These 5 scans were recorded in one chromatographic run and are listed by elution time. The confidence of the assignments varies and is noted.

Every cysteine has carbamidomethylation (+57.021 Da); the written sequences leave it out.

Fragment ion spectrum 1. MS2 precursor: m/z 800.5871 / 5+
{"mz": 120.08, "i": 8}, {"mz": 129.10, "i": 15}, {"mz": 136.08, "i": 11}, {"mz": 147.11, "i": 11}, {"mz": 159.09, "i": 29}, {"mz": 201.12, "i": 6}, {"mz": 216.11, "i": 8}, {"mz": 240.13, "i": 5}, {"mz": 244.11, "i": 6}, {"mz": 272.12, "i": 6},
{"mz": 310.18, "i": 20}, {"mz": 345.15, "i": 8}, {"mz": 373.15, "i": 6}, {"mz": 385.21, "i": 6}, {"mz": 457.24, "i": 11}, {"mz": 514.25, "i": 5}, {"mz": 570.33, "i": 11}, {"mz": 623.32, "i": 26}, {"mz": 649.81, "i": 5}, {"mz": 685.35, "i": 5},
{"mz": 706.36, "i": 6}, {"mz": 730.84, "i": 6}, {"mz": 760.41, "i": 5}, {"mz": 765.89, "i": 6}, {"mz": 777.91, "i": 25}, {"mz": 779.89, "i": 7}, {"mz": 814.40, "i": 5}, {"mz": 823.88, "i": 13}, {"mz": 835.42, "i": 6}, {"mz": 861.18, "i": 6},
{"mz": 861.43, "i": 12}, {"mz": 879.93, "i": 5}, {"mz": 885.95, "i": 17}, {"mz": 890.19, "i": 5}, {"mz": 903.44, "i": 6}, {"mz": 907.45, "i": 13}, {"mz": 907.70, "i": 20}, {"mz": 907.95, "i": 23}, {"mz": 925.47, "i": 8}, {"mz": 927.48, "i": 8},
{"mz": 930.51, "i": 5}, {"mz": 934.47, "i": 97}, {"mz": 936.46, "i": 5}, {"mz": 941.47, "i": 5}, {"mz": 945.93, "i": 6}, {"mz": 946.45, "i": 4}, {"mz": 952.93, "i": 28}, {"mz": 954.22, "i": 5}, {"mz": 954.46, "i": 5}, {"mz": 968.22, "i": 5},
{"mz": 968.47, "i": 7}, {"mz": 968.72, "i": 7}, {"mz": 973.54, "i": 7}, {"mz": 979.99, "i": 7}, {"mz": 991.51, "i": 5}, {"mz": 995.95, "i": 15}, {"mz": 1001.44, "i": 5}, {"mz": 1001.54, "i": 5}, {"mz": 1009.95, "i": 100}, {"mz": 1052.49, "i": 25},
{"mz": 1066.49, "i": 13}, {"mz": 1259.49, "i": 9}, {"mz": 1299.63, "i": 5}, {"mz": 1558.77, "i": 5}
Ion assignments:
y1+ +K	147.11
y2+ +Y	310.18
y3+ +F	457.24
y4+ +L	570.33
y5+ +D	685.35
y6+ +E	814.40
y7+ +L	927.48
y12++	777.91
y13++ +D	835.42
y14++ +T	885.95
y15++ +P	934.47
y15+++	623.32
b3+ +(ac)-SGW	373.15
b12+	1259.49
b18++	952.93
b19++ +N	1009.95
b20++ +L	1066.49
y1-H2O+	129.10
y15-H2O++	925.47
b19-NH3++	1001.44
a3+	345.15
internal GW-CO	216.11
internal GW	244.11
imm F	120.08
imm Y	136.08
imm W	159.09
Assignment: (ac)-SGWADERGGEGDGRIYVGNLPTDVREKDLEDLFYK, 90%

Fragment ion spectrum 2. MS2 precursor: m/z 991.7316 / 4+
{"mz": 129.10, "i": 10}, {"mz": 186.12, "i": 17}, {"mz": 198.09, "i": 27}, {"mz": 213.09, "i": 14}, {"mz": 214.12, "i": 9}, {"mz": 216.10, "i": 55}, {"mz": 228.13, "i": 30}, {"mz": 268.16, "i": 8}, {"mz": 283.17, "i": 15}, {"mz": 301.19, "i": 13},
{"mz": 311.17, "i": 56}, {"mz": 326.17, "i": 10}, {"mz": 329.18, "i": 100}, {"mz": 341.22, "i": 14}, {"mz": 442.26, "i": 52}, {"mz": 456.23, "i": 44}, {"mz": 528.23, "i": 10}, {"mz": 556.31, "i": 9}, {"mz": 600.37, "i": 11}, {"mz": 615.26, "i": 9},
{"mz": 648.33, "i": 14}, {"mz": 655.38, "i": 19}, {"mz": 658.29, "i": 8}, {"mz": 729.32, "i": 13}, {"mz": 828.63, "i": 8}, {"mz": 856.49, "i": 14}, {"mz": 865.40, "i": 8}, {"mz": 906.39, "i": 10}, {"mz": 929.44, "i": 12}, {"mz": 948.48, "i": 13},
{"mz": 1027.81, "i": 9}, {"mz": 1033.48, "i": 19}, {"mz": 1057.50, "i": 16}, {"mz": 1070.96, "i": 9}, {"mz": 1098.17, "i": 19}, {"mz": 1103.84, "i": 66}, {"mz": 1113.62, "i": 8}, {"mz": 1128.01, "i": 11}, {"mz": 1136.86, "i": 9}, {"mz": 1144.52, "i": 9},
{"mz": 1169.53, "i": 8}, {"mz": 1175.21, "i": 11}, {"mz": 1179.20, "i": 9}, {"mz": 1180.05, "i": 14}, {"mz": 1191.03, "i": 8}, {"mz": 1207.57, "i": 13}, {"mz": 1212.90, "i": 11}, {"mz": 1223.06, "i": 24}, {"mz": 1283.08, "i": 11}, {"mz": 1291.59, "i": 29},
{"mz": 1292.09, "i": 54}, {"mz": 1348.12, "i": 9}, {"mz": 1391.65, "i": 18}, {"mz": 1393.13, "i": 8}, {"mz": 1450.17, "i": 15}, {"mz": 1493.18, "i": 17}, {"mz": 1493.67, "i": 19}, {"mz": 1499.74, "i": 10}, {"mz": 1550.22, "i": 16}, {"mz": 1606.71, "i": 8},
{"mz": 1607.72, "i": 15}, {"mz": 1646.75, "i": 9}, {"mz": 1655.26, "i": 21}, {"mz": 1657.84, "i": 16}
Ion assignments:
y4+	456.23
y6+ +SD	658.29
y7+ +A	729.32
y9+ +SL	929.44
y10+ +Q	1057.50
y14+	1499.74
y16++ +DD	865.40
y23++	1223.06
y24++ +H	1291.59
y25++ +I	1348.12
y26++ +S	1391.65
y31++	1655.26
y31+++	1103.84
y32+++ +V	1136.86
b2+ +(carb)-AT	216.10
b3+ +L	329.18
b4+ +L	442.26
b5+ +N	556.31
b6+ +V	655.38
y24-NH3++	1283.08
y31-NH3++	1646.75
b2-H2O+	198.09
b3-H2O+	311.17
a3+	301.19
internal NV-CO	186.12
internal PD	213.09
internal NV	214.12
internal LN	228.13
internal PDL	326.17
internal LLN	341.22
internal PDLSD	528.23
internal PDLSDS	615.26
y24++ isotope	1292.09
Assignment: (carb)-ATLLNVPDLSDSIHSANASERDDISEIQSLASDHSGR, 90%

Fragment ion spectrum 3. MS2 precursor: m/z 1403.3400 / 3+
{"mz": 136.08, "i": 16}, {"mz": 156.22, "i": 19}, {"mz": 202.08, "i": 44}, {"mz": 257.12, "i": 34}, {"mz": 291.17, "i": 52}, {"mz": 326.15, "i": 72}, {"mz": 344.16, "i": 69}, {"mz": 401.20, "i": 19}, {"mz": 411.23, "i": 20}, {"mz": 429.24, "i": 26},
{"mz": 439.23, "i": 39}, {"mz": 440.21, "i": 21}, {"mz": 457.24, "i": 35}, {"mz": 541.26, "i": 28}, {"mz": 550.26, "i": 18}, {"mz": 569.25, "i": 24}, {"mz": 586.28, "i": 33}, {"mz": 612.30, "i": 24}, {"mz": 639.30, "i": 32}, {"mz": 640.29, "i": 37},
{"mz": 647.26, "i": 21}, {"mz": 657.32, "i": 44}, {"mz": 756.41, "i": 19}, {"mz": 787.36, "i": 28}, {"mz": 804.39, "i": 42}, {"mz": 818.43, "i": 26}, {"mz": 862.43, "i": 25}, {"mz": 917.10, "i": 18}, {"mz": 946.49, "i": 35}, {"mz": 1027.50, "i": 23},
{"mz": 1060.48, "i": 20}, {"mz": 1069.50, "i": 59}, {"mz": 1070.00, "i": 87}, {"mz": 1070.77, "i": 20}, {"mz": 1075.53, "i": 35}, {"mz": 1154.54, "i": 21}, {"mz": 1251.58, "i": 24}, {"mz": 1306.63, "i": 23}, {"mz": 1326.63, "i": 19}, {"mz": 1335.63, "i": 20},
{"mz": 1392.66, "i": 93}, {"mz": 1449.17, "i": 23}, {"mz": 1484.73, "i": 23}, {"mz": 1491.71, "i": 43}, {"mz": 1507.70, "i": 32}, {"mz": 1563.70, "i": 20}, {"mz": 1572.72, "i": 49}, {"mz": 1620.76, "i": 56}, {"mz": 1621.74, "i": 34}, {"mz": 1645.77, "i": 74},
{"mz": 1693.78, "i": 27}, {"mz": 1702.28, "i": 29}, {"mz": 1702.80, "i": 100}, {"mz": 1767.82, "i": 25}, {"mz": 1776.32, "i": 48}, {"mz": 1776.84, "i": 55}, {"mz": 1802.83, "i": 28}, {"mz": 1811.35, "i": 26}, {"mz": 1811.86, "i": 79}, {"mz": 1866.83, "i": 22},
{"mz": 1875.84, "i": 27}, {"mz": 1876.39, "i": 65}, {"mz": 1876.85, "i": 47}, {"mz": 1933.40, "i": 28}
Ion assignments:
y3+ +SGK	291.17
y7+	818.43
y8+ +Q	946.49
y9+ +E	1075.53
y12+ +STE	1392.66
y13+ +V	1491.71
y14+ +E	1620.76
y18++	1069.50
y22++	1335.63
y25++ +TQD	1507.70
y27++ +FE	1645.77
y28++ +I	1702.28
y30++ +AF	1811.35
y31++ +E	1875.84
b3+ +AAN	257.12
b4+ +S	344.16
b5+ +L	457.24
b6+ +E	586.28
b7+ +A	657.32
b8+ +F	804.39
y7-NH3++	401.20
y18-H2O++	1060.48
y22-H2O++	1326.63
y26-NH3++	1563.70
y28-NH3++	1693.78
y30-NH3++	1802.83
y31-H2O++	1866.83
b4-H2O+	326.15
b5-H2O+	439.23
b5-NH3+	440.21
b6-NH3+	569.25
b7-H2O+	639.30
b7-NH3+	640.29
b8-NH3+	787.36
a5+	429.24
internal NS	202.08
internal PEYQE	647.26
imm Y	136.08
y18++ isotope	1070.00
y30++ isotope	1811.86
Assignment: AANSLEAFIFETQDKLYQPEYQEVSTEEQREEISGK via the M+1 peak, 80% or AANSLEAFIFETQ(deam)DKLYQPEYQEVSTEEQREEISGK, 5%

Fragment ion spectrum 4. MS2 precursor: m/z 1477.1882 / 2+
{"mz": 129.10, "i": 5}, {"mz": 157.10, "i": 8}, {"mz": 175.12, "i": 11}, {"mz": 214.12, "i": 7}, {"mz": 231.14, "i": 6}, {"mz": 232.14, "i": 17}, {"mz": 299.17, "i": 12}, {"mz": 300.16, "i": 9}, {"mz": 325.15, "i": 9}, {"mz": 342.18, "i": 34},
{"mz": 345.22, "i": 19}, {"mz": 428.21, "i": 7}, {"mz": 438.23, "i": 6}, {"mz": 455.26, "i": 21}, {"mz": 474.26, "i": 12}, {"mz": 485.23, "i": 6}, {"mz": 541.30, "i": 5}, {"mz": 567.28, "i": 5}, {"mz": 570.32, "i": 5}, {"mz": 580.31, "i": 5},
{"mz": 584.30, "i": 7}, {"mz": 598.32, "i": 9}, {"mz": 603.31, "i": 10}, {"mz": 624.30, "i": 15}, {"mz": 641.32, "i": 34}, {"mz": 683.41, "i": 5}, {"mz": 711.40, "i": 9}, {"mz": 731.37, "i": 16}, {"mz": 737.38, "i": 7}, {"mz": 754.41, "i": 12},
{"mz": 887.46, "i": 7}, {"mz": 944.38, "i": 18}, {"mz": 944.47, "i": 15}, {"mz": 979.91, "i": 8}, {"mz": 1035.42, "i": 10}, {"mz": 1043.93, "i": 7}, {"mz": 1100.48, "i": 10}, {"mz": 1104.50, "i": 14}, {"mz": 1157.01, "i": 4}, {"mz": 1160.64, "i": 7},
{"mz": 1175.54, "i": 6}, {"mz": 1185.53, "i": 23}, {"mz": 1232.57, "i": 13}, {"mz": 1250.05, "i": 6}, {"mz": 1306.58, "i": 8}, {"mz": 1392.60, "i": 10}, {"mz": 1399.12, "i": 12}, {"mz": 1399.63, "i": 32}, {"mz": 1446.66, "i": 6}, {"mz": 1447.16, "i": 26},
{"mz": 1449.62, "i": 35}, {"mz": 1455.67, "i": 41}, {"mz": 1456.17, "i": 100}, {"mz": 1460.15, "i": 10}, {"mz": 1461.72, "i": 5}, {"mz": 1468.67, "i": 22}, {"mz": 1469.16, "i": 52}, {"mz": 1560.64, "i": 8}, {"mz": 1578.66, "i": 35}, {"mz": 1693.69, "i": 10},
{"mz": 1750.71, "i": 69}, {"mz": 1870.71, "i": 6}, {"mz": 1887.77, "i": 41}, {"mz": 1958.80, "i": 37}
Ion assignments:
y1+ +R	175.12
y2+ +G	232.14
y3+ +L	345.22
y4+ +E	474.26
y5+ +E	603.31
y6+ +Q	731.37
y8+ +GV	887.46
y9+ +G	944.47
y10+ +C	1104.50
y11+ +A	1175.54
y12+ +G	1232.57
y13+ +C	1392.60
y14+ +G	1449.62
y15+ +E	1578.66
y16+ +D	1693.69
y17+ +G	1750.71
y18+ +H	1887.77
y18++	944.38
y19+ +A	1958.80
y19++	979.91
y20++ +Q	1043.93
y21++ +L	1100.48
y22++ +L	1157.01
y23++ +G	1185.53
y24++ +E	1250.05
y25++ +L	1306.58
y27++ +GQ	1399.12
b1+ +(carb)-L	157.10
b2+ +G	214.12
b3+ +Q	342.18
b4+ +L	455.26
b5+ +E	584.30
b6+ +G	641.32
b7+ +L	754.41
y15-H2O+	1560.64
y20-NH3++	1035.42
b3-NH3+	325.15
b4-NH3+	438.23
b5-NH3+	567.28
b6-NH3+	624.30
b7-NH3+	737.38
a1+	129.10
prec-NH3++	1468.67
internal GQL	299.17
internal LEG	300.16
internal GQLE	428.21
y27++ isotope	1399.63
prec-NH3++ isotope	1469.16
Assignment: (carb)-LGQLEGLLQAHGDEGCGACGGVQEELGR, 99%

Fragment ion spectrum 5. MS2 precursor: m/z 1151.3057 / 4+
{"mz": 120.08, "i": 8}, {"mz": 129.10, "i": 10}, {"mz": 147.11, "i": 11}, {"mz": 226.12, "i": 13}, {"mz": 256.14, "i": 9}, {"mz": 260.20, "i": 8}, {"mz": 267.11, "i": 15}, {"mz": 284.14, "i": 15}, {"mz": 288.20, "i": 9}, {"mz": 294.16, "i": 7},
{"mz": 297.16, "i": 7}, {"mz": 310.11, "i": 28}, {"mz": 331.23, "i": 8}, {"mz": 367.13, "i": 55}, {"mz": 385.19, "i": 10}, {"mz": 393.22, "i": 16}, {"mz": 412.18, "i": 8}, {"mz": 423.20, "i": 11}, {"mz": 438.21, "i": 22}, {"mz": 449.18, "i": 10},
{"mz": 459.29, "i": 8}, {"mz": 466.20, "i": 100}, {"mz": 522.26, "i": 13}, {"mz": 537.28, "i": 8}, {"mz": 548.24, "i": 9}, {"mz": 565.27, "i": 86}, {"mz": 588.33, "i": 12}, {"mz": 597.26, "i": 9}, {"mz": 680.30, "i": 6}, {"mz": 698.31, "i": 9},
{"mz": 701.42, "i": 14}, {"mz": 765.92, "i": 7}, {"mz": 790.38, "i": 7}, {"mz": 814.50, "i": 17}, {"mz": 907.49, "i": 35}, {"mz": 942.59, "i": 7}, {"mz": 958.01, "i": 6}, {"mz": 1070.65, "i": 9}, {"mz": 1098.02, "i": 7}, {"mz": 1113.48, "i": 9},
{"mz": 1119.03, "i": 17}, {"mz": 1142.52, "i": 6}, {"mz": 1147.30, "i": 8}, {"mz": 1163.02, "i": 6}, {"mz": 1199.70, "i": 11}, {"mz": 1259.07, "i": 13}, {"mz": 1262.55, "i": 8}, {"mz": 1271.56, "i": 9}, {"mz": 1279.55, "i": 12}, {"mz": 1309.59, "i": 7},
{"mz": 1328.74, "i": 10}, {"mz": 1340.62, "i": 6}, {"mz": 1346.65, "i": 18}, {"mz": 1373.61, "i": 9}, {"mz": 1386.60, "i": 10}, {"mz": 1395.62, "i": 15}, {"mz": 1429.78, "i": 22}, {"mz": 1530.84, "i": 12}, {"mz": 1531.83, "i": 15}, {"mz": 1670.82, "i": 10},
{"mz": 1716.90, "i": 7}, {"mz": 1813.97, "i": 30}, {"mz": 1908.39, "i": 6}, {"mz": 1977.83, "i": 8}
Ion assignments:
y1+ +K	147.11
y2+ +L	260.20
y3+ +A	331.23
y4+ +Q	459.29
y5+ +E	588.33
y6+ +L	701.42
y7+ +L	814.50
y8+ +K	942.59
y9+ +Q	1070.65
y10+ +E	1199.70
y11+ +E	1328.74
y12+ +T	1429.78
y13+ +T	1530.84
y13++	765.92
y14+ +W	1716.90
y15+ +P	1813.97
y15++	907.49
y16++ +T	958.01
y28++	1670.82
y35+++	1346.65
b2+ +(carb)-EH	310.11
b3+ +G	367.13
b4+ +V	466.20
b5+ +V	565.27
b7+ +PQ	790.38
b21++	1163.02
y1-H2O+	129.10
b23-NH3++	1262.55
b25-NH3++	1386.60
a4+	438.21
a5+	537.28
internal PQ	226.12
internal PW-CO	256.14
internal PW	284.14
internal HGV	294.16
internal PQA	297.16
internal TPW	385.19
internal HGVV	393.22
internal PQAD	412.18
internal PQADNA	597.26
imm F	120.08
y13+ isotope	1531.83
Assignment: (carb)-EHGVVPQADNATPSERFEGPYTDFTPWTTEEQKLLEQALK, 99%

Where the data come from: The biological source of the sample is Homo sapiens. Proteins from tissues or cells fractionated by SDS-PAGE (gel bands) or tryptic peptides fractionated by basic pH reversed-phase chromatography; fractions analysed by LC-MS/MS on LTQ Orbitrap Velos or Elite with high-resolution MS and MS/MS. Sample details: clinical group: histologically normal; time: fetal; material: testis; extract: basic reversed-phase peptide fractionation; method: basic reversed-phase fractionation, LTQ Orbitrap Elite; fraction: 08. The proteins were cleaved with trypsin. Fragmentation by HCD.